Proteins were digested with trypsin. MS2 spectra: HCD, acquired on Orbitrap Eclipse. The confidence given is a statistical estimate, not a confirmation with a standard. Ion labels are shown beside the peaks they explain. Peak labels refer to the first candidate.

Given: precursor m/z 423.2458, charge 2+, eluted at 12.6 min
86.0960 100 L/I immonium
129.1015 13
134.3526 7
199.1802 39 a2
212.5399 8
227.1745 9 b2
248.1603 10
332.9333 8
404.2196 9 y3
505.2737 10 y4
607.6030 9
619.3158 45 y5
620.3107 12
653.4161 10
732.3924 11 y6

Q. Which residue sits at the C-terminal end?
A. Arginine, symbol R.

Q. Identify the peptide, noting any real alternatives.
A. LLNTTQR
Est. probability: 95%